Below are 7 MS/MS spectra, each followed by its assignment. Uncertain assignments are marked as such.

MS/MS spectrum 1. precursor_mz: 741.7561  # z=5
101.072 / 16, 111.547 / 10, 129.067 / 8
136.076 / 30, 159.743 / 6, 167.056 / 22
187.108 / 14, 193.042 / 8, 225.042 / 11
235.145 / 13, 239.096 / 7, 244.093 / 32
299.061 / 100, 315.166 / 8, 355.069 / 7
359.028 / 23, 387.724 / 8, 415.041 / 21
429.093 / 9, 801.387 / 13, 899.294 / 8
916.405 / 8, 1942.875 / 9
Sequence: GADVYVTGDLYFHVAHDAMMLGLNVVDPGHYAEK
Probability correct: 60%
Peak labels:
mz,ion
801.387,y7
916.405,y8
129.067,b2
244.093,b3
1942.875,y18-NH3
101.072,a2
136.076,immonium Y

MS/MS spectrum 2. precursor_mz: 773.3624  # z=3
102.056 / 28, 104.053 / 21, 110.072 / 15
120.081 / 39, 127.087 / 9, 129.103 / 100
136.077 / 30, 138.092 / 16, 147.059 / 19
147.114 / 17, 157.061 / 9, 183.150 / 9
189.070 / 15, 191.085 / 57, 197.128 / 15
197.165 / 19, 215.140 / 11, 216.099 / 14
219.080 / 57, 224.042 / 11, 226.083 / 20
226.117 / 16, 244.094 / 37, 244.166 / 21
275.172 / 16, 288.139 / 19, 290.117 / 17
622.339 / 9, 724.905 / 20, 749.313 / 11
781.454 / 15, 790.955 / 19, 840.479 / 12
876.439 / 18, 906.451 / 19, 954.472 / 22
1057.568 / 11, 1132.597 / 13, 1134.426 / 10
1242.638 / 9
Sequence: M(ox)AANYFEDVEIIELHHDQK
Probability correct: 90%
PTMs: oxidation on M1 | Calculated mass: 2317.0685 Da
Peak labels:
mz,ion
147.114,y1
275.172,y2
138.092,y2^2
906.451,y7
1132.597,y9
876.439,y14^2
219.080,b2
290.117,b3
129.103,y1-H2O
226.117,b3-CH4SO
191.085,a2
102.056,immonium E
104.053,immonium M
110.072,immonium H
120.081,immonium F
136.077,immonium Y

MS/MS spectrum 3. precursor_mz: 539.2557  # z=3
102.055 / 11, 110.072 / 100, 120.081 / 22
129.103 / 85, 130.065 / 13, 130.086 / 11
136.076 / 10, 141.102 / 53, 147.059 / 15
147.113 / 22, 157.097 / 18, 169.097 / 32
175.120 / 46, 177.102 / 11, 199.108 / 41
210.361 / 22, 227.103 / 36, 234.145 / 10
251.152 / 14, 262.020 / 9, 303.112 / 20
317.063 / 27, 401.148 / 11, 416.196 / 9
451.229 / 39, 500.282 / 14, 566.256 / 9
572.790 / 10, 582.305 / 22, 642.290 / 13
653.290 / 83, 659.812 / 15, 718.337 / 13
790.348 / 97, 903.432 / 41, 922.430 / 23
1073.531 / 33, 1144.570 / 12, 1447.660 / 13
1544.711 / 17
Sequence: APEC[+71.0371]AGIIHSDFER
Probability correct: 90%
Peak labels:
mz,ion
175.120,y1
451.229,y3
566.256,y4
653.290,y5
790.348,y6
903.432,y7
1073.531,y9
1144.570,y10
572.790,y10^2
659.812,y11^2
1447.660,y12
1544.711,y13
169.097,b2
141.102,a2
199.108,PE-CO internal
227.103,PE internal
303.112,C[+71.0371]AG internal
401.148,PEC[+71.0371] internal
416.196,C[+71.0371]AGI internal
642.290,PEC[+71.0371]AGI internal
102.055,immonium E
110.072,immonium H
120.081,immonium F

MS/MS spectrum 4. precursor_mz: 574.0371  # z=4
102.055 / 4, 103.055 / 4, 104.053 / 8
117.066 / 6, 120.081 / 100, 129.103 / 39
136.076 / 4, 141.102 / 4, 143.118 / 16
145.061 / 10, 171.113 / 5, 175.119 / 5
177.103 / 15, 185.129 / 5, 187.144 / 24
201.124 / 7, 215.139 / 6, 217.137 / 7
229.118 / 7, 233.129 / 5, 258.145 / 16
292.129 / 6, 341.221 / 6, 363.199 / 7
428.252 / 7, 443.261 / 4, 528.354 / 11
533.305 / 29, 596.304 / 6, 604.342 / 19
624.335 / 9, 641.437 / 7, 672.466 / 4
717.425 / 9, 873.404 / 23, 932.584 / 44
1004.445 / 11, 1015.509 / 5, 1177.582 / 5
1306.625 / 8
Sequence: RNAMGASNAMIAADMALAGITSR
Probability correct: 90%
PTMs: none | Calculated mass: 2292.1137 Da
Peak labels:
mz,ion
175.119,y1
363.199,y3
533.305,y5
604.342,y6
717.425,y7
873.404,b9
1004.445,b10
104.053,immonium M

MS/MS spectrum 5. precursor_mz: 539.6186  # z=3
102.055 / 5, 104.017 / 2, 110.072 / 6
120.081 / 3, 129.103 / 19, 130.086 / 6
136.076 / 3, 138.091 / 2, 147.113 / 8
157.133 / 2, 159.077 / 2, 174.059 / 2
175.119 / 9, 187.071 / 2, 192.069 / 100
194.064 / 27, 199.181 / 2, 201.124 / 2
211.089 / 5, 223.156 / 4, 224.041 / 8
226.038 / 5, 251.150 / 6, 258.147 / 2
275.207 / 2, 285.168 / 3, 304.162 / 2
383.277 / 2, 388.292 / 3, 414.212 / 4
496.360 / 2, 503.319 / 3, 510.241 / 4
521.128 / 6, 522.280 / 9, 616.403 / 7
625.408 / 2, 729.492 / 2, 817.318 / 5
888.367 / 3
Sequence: RQEC[+71.0371]NDALLDLKK
Probability correct: 90%
Peak labels:
mz,ion
147.113,y1
275.207,y2
388.292,y3
503.319,y4
616.403,y5
729.492,y6
285.168,b2
414.212,b3
817.318,b6
888.367,b7
129.103,y1-H2O
130.086,y1-NH3
102.055,immonium E

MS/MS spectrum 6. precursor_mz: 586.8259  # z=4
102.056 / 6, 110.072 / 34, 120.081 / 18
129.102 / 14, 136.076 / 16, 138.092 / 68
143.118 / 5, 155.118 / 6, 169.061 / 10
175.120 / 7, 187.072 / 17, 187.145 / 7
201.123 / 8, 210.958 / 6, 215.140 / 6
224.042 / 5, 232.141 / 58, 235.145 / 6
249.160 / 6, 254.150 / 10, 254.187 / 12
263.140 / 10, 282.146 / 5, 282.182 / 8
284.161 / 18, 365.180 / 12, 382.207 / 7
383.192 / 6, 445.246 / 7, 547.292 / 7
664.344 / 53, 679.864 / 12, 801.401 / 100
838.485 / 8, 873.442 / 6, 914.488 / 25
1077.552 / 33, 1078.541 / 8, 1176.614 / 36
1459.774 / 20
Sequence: ATLRPDLAILTM(ox)SGFLEARPR
Probability correct: 45%
Peak labels:
mz,ion
175.120,y1
838.485,b8
914.488,b17-H2O^2
102.056,immonium E
120.081,immonium F

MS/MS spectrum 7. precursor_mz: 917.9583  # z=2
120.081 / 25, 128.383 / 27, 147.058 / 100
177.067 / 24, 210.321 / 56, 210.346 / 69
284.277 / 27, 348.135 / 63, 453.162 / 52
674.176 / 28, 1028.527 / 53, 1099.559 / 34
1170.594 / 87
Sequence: FMC[+71.0371]LVAAPEGVEELQK
Probability correct: 90%
Peak labels:
mz,ion
1028.527,y9
1099.559,y10
1170.594,y11
453.162,b3
120.081,immonium F

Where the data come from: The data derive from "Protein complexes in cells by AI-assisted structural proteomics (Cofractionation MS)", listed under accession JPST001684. The sample originates from Bacillus subtilis subsp. subtilis str. 168. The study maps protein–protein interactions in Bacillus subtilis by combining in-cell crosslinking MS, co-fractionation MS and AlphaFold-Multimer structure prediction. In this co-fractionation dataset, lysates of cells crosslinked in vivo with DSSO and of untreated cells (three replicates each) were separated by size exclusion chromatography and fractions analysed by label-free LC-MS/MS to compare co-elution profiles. Digested with trypsin. Acquisition was done on Q Exactive.